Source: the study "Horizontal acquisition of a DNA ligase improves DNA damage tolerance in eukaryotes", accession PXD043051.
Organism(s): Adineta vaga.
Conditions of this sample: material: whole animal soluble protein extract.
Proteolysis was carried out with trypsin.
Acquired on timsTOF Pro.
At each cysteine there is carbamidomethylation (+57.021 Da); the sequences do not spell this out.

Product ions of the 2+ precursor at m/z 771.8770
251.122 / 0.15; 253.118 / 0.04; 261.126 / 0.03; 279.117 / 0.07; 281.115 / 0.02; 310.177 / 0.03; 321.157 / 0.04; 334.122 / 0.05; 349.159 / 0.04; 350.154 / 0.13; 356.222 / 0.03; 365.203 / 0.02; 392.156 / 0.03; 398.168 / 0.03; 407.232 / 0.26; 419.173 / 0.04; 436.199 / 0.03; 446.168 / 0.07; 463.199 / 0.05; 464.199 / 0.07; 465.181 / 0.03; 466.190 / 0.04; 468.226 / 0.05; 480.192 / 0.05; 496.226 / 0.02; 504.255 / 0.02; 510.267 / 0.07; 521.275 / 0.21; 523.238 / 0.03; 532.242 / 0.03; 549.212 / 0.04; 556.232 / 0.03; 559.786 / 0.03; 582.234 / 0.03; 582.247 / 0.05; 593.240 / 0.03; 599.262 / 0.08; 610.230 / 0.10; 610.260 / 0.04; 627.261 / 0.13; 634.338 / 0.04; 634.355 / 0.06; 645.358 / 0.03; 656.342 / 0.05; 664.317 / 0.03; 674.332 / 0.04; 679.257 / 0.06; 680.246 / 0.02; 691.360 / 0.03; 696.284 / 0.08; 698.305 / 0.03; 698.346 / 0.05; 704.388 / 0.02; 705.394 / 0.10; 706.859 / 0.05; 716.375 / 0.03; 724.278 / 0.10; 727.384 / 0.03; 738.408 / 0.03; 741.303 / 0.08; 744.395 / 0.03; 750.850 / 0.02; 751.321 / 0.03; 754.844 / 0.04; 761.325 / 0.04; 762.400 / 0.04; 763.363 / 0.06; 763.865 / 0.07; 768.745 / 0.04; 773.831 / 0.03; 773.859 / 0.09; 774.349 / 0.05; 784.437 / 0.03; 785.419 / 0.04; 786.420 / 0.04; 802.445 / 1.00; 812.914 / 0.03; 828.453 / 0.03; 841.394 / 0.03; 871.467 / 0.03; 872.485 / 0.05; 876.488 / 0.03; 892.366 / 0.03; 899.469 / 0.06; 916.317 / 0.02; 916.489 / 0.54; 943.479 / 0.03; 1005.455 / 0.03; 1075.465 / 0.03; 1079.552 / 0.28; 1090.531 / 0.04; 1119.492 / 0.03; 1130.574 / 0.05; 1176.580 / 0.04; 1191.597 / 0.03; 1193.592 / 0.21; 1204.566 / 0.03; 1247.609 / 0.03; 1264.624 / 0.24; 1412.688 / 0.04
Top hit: MFANYNPALNPYK, firm, 99%
Mods: none | Formula: C72H103N17O19S | Theoretical neutral mass: 1541.7337 Da | Bond coverage: 10 of 12 | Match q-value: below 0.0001 | Neutral mass: 1541.739 Da
Peak annotations:
310.177 y2
407.232 y3
521.275 y4
634.355 y5
705.394 y6
802.445 y7
916.489 y8
1079.552 y9
1193.592 y10
1264.624 y11
279.117 b2
350.154 b3
464.199 b4
627.261 b5
741.303 b6
785.419 y7-NH3
899.469 y8-NH3
1176.580 y10-NH3
1247.609 y11-NH3
610.230 b5-NH3
724.278 b6-NH3
892.366 b8-NH3
1005.455 b9-NH3
1119.492 b10-NH3
251.122 a2
436.199 a4
599.262 a5
763.363 prec-NH3 2+
261.126 int PY
392.156 int NYN
656.342 int PALNPY
763.865 prec-NH3 2+ isotope
786.420 y7-NH3 isotope